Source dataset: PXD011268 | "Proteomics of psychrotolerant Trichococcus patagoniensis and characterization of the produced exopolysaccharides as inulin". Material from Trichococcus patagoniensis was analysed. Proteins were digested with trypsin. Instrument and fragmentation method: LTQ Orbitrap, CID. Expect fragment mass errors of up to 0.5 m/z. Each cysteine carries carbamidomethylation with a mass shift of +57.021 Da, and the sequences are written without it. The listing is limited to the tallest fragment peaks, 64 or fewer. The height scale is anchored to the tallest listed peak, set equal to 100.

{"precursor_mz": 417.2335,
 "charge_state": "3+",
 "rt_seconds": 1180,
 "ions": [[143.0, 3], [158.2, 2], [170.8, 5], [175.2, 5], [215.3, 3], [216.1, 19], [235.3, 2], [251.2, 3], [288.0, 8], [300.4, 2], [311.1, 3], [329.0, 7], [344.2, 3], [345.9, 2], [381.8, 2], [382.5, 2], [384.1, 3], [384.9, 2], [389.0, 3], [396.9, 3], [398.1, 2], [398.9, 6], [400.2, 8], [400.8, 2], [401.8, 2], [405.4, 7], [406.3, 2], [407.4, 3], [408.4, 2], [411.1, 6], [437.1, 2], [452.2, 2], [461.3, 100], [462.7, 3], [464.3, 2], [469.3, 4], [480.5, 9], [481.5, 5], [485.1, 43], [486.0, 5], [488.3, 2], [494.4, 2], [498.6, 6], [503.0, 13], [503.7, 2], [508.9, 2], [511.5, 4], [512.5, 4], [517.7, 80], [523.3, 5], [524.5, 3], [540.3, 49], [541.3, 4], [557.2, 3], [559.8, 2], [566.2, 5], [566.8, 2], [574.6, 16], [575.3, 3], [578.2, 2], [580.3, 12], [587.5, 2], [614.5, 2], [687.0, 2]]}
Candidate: TNIPHIHYVR (prob. 0.99)
PTMs: none | Elemental formula: C57H88N18O14 | Precursor mass error: +4.7 ppm | Intensity explained: 43% | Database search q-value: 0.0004 | Taxon: Trichococcus patagoniensis
Peak annotations:
  175.2 y(1)+
  216.1 b(2)+
  461.3 y(7)++
  517.7 y(8)++
  574.6 y(4)+ or y(9)++